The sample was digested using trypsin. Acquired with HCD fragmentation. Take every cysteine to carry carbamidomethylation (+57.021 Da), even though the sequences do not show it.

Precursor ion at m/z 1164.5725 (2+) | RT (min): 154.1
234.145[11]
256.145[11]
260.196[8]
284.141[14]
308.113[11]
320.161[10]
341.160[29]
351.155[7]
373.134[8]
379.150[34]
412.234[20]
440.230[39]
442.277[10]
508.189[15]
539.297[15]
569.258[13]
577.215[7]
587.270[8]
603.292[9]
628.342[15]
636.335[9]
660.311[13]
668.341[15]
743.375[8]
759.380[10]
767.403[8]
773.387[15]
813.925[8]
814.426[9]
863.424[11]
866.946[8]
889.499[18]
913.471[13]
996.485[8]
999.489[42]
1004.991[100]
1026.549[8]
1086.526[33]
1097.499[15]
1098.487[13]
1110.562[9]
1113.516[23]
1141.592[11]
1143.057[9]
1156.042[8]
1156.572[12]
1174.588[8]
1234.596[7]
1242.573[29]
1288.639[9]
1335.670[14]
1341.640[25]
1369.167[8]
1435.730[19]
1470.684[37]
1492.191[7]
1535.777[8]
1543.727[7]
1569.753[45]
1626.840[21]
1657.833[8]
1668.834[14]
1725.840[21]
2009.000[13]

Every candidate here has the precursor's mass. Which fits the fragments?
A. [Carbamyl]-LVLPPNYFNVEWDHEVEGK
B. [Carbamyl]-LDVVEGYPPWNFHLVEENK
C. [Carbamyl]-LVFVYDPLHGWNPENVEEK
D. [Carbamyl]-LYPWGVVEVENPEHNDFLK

D, peptide [Carbamyl]-LYPWGVVEVENPEHNDFLK.

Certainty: 0.99
Peaks accounted for: int. PW-CO = 256.15, y2+ = 260.20, int. PW = 284.14, b2+ = 320.16, int. PWG = 341.16, int. PWGV = 440.23, int. PWGVV = 539.30, b4+ = 603.29, y5+ = 636.34, b5+ = 660.31, int. PWGVVE = 668.34, b6+ = 759.38, y6+ = 773.39, y15++ = 863.42, y17-NH3++ = 996.49, y8+ = 999.49, y17++ = 1004.99, y18++ = 1086.53, y10+ = 1242.57, y11+ = 1341.64, y12+ = 1470.68, y13+ = 1569.75, y14+ = 1668.83, y15+ = 1725.84